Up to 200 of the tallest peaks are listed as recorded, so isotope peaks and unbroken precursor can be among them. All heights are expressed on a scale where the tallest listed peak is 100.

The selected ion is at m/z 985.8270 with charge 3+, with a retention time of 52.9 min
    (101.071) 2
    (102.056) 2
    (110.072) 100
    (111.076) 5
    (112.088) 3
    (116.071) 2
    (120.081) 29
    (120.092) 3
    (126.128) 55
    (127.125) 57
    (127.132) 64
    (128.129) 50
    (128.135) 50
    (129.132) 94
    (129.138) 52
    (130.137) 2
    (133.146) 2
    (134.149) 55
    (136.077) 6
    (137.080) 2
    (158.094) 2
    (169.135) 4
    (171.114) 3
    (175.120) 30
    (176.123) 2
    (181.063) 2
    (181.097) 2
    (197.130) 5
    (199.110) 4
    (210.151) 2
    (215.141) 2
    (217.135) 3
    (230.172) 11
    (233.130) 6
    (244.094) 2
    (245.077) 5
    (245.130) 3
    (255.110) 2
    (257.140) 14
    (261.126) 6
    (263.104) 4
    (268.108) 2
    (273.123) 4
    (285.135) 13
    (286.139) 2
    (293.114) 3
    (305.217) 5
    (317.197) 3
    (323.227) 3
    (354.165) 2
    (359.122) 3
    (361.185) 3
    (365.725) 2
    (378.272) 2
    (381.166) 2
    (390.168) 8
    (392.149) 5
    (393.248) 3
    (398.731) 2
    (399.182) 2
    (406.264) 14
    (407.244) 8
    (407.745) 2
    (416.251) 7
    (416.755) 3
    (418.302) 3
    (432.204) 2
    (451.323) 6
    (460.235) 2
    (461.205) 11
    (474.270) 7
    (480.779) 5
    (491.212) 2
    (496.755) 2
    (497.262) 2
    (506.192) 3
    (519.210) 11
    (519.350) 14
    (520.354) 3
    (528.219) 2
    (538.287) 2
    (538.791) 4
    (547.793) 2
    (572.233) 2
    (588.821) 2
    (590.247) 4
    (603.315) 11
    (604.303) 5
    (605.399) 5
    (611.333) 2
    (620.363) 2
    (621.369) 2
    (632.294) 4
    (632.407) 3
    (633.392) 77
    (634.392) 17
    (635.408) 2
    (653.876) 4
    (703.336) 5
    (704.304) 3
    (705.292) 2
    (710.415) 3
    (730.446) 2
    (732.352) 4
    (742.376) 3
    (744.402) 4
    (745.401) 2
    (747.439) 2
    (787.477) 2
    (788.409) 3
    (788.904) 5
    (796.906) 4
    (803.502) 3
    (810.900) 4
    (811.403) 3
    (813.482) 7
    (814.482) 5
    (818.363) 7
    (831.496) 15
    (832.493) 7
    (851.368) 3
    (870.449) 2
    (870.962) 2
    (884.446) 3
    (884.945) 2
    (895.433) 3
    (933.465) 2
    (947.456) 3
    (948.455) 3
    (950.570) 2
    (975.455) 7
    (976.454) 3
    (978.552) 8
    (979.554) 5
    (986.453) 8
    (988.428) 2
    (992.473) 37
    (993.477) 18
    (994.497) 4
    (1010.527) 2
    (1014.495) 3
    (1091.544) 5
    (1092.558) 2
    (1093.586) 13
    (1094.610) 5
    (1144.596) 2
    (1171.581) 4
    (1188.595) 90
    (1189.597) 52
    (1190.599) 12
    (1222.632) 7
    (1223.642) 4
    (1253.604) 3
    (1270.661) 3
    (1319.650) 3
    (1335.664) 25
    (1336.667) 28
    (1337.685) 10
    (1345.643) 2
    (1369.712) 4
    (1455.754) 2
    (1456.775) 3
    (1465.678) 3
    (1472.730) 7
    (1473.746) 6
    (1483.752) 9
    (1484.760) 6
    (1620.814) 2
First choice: (+304.21)-TLNPTFDENFHFPVPYEELADR, 0.99
Modified residues: a TMTpro tag on the N-terminus; Chemical formula: C130[13C]7H196N30[15N]2O41; Theoretical neutral mass: 2954.4411 Da; Precursor mass error: +6.1 ppm; Share of listed intensity explained: 86%; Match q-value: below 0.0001; From protein: Synaptotagmin-6 (Syt6, Q9R0N8); Organism: Mus musculus; Measured neutral mass: 2954.459 Da; Order not fixed by the main ion series: A20-D21
Labelled peaks: y1 = 175.12 | y3 = 361.19 | y3++ = 181.10 | y4 = 474.27 | y5 = 603.32 | y6 = 732.35 | y7 = 895.43 | y8 = 992.47 | y9 = 1091.54 | y10 = 1188.60 | y11 = 1335.66 | y12 = 1472.73 | b1 = 406.26 | b2 = 519.35 | b3 = 633.39 | b4 = 730.45 | b5 = 831.50 | b6 = 978.55 | b7 = 1093.59 | b8 = 1222.63 | b9 = 1336.67 | b10 = 1483.75 | b11 = 1620.81 | b11++ = 810.90 | b12++ = 884.45 | y1-NH3 = 158.09 | y2-NH3 = 273.12 | y8-NH3 = 975.46 | y10-NH3 = 1171.58 | b5-H2O = 813.48 | b9-NH3 = 1319.65 | a1 = 378.27 | a3 = 605.40 | a5 = 803.50 | a6 = 950.57 | a10 = 1455.75 | int PV-CO = 169.14 | int PT-CO = 171.11 | int PV = 197.13 | int PT = 199.11 | int FP-CO = 217.14 | int PY-CO = 233.13 | int EN = 244.09 | int DE = 245.08 | int FP = 245.13 | int FH-CO = 257.14 | int PY = 261.13 | int FD = 263.10 | int FH = 285.14 | int YE = 293.11 | int DEN = 359.12 | int PYE = 390.17 | int FDE = 392.15 | int NFH = 399.18 | int FHF = 432.20 | int PTFD = 461.21 | int FDEN = 506.19 | int PYEE = 519.21 | int ENFH = 528.22 | int PTFDE = 590.25 | int PYEEL = 632.29 | int PYEELA = 703.34 | E immonium = 102.06 | H immonium = 110.07 | R-NH3 immonium = 112.09 | F immonium = 120.08 | Y immonium = 136.08 | tag ion = 305.22 | tag reporter = 126.13 | tag reporter = 127.13 | tag reporter = 127.13 | tag reporter = 128.13 | tag reporter = 128.14 | tag reporter = 129.13 | tag reporter = 129.14 | tag reporter = 130.14 | tag reporter = 133.15 | tag reporter = 134.15 | H immonium isotope = 111.08 | Y immonium isotope = 137.08 | y1 isotope = 176.12 | int FH isotope = 286.14 | b2 isotope = 520.35 | b3 isotope = 634.39 | b11++ isotope = 811.40 | b5-H2O isotope = 814.48 | b5 isotope = 832.49 | b12++ isotope = 884.95 | y8-NH3 isotope = 976.45 | b6 isotope = 979.55 | y8 isotope = 993.48 | y10 isotope = 1189.60 | y10 2nd isotope = 1190.60 | b8 isotope = 1223.64 | y12 isotope = 1473.75 | b10 isotope = 1484.76

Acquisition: organism=Mus musculus. Recorded for this sample: material: medial prefrontal cortex. The peptides come from proteins digested with trypsin. Spectrometer: Orbitrap Fusion Lumos.